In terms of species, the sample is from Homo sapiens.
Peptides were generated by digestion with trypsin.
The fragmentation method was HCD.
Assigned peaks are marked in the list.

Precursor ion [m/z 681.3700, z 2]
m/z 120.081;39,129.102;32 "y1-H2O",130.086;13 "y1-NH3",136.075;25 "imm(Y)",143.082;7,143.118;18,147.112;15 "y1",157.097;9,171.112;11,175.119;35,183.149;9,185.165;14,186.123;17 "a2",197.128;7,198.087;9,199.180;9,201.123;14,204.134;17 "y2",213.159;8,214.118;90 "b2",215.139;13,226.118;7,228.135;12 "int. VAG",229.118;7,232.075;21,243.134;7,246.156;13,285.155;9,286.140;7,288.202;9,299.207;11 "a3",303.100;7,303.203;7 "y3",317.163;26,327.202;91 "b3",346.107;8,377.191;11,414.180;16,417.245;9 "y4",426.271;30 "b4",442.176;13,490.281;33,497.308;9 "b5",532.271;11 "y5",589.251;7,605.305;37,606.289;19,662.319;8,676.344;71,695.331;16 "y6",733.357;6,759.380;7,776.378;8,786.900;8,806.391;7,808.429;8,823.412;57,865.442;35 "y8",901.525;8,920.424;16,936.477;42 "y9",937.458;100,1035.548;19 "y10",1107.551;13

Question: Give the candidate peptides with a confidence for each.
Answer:
1. (carb)-AVLVAGLYDNVGK (confidence 0.99)

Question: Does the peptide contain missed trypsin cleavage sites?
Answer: Count: 0.